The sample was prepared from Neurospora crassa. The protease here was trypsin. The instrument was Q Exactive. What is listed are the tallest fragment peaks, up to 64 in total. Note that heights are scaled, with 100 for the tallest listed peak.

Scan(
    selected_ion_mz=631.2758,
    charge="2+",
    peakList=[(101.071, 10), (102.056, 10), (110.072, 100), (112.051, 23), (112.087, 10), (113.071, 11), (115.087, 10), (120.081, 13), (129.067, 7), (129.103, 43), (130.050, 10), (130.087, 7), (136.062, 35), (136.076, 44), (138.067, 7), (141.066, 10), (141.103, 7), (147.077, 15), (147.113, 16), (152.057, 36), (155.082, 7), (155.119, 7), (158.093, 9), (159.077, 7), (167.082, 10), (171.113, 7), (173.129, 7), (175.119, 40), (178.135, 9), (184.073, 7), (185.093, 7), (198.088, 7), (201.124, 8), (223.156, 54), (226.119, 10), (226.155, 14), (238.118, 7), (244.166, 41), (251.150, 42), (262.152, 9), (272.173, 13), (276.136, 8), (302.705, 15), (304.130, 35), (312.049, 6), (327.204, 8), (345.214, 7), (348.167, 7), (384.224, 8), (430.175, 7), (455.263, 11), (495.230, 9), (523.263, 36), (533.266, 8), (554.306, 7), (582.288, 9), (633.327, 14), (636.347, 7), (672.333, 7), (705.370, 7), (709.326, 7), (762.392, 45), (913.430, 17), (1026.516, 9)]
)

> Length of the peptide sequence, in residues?
It has 11 residues.

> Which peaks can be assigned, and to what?
* 147.11 = y(1) +K
* 244.17 = y(2) +P
* 251.15 = b(2) +HL
* 709.33 = b(6)
* 129.10 = y(1)-H2O
* 130.09 = y(1)-NH3
* 226.16 = y(2)-H2O
* 327.20 = y(3)-H3PO4
* 384.22 = y(4)-H3PO4
* 455.26 = y(5)-H3PO4
* 913.43 = y(9)-H3PO4
* 1026.52 = y(10)-H3PO4
* 348.17 = b(3)-H2O
* 223.16 = a(2)
* 582.29 = precursor-H3PO4 2+
* 102.06 = imm E
* 110.07 = imm H

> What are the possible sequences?
HLDEVDAGT(ph)PK
Conf.: confident, 99%

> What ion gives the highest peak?
The annotation at m/z 110.072 is imm H, which stands for the immonium ion of histidine.